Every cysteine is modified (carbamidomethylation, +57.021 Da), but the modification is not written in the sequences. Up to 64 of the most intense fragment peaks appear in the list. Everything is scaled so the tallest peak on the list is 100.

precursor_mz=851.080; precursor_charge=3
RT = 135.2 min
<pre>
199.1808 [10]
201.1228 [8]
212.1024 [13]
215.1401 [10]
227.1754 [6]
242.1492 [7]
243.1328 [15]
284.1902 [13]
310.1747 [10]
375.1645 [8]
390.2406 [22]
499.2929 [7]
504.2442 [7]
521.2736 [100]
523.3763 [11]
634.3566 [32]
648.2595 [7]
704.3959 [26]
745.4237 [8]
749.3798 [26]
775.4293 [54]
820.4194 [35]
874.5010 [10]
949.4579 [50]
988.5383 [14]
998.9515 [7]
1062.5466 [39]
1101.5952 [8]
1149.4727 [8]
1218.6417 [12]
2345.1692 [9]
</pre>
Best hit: SACSLESN(+0.98)LEGLAGVLEADLPNYK
How sure: probable
Molecular formula: C109H175N27O41S; Calculated monoisotopic mass: 2550.2159 Da; Backbone bonds with an ion: 10 of 23; Protein: Nuclear cap-binding protein subunit 1 (NCBP1, Q09161); Species: Homo sapiens
Peak labels:
201.12 → int. SL
212.10 → int. PN
215.14 → int. LE-CO
242.15 → int. GLA
243.13 → int. LE
310.17 → y2
375.16 → int. PNY
504.24 → y4-NH3
521.27 → y4
634.36 → y5
648.26 → b6
749.38 → y6
820.42 → y7
949.46 → y8
1062.55 → y9
1149.47 → b11
1218.64 → y11

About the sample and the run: Organism: Homo sapiens. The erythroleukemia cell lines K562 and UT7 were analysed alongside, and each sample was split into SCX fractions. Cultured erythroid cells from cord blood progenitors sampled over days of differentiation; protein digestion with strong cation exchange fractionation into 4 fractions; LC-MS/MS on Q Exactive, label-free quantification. The protein sample was treated with trypsin for digestion. Fragment ions were generated by HCD.